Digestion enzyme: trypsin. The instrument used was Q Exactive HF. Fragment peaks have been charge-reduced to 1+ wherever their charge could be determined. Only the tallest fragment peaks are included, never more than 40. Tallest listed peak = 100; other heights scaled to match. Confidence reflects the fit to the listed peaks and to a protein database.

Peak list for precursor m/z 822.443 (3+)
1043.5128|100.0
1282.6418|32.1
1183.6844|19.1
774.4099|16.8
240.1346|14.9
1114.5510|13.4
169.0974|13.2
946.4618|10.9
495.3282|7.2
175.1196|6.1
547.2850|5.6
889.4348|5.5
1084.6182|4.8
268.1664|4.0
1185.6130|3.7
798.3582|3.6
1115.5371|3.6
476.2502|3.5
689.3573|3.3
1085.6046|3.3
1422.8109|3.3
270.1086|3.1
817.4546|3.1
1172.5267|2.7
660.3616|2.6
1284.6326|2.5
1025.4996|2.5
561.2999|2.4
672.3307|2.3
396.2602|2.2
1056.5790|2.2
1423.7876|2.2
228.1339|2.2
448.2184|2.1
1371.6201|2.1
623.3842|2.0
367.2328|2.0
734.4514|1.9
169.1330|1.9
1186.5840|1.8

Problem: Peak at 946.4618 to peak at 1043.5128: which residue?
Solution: Gap of 97.0510 observed, consistent with residue mass 97.0528 for proline (P).

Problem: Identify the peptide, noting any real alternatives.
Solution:
1) LGINYQKPVAVPAAPGDGGLASVDR (confident)

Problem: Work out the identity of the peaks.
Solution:
ion	m/z
y1	175.1196
y4	476.2502
y5	547.2850
y6	660.3616
y8	774.4099
y9	889.4348
y10	946.4618
y11	1043.5128
y12	1114.5510
y14	1282.6418
b5	561.2999
b6	689.3573
b7	817.4546
b10	1084.6182
b11	1183.6844
b14	1422.8109
y11-H2O	1025.4996
b6-NH3	672.3307
internal PA	169.0974
internal IN	228.1339
internal PAA	240.1346
internal PVA	268.1664
internal PGD	270.1086
internal PVAV	367.2328
internal KPVA	396.2602
internal GINY	448.2184

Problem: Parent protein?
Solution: Tubulin alpha chain (BJF96_g7765, A0A2J8CQZ0), residues 354 to 378.

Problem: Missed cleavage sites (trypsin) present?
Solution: No missed cleavages.

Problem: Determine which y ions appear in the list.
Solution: y1, y4, y5, y6, y8, y9, y10, y11, y12 and y14.